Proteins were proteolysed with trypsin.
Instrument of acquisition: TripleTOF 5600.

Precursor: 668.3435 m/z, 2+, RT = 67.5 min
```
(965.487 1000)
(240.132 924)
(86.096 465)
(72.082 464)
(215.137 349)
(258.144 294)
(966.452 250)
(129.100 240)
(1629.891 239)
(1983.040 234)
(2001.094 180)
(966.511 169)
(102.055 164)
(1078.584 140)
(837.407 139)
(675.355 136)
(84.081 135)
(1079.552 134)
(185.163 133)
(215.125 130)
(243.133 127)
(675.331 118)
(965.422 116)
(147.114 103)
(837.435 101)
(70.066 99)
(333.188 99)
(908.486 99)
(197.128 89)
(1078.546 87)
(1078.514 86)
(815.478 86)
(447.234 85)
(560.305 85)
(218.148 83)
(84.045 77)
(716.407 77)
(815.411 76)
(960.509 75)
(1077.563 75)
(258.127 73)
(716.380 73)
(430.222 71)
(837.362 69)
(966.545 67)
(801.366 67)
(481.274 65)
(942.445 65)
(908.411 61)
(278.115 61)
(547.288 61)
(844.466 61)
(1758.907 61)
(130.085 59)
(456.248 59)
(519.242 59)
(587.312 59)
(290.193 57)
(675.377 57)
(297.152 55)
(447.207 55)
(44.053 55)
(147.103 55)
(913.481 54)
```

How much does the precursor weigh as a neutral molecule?
1334.672 Da, from (m/z − 1.00728) × 2.

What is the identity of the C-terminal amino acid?
Lysine, written K.

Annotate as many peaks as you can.
y1 at 147.114, y2 at 333.188, y3 at 447.234, y4 at 560.305, y6 at 837.435, y7 at 908.486, y8 at 965.487, y9 at 1078.584, b3 at 258.144, y1-H2O at 129.100, y1-NH3 at 130.085, y3-NH3 at 430.222, b3-H2O at 240.132, b6-H2O at 481.274, YN internal at 278.115, immonium V at 72.082, immonium K-NH3 at 84.081, immonium L/I at 86.096

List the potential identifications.
  GTVIGAYNLNWK (0.99)

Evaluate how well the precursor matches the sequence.
The error is -19.3 ppm, given a calculated m/z of 668.3564.

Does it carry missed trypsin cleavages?
No, none.

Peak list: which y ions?
y1, y2, y3, y4, y6, y7, y8 and y9.

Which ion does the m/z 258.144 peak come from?
m/z 258.144 is b3: the first 3 residues (GTV), charge 1+.